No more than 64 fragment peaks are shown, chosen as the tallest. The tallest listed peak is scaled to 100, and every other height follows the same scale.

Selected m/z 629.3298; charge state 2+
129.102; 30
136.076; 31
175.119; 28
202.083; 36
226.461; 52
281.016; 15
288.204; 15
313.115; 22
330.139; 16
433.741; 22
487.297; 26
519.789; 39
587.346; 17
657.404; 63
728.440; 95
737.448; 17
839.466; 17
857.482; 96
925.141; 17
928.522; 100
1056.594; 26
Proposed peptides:
1. SNQAEAGIQALR (confidence 99%)
Molecular formula: C51H88N18O19; Calculated mass: 1256.6473 Da; Intensity explained: 74%; Backbone bonds with an ion: 8 of 11; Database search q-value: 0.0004; Neutral mass: 1256.645 Da; Stretches of unproven order: S1-N2, G7-I8, Q9-A10
Peak annotations:
| m/z | ion |
|---|---|
| 928.522 | y9 |
| 857.482 | y8 |
| 728.440 | y7 |
| 657.404 | y6 |
| 519.789 | y10-H2O^2+ |
| 202.083 | b2 |
| 175.119 | y1 |
| 1056.594 | y10 |
| 487.297 | y4 |
| 313.115 | b3-NH3 |
| 839.466 | y8-H2O |
| 330.139 | b3 |
| 288.204 | y2 |

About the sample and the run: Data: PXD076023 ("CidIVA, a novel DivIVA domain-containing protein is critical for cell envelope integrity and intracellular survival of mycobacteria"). Sample conditions: organism: Mycobacterium smegmatis; material: cell lysate immunoprecipitate; treatment: anti-FLAG pull-down; time: 12 h growth. Enzyme used for proteolysis: trypsin. Note that the data were acquired on orbitrap with HCD fragmentation.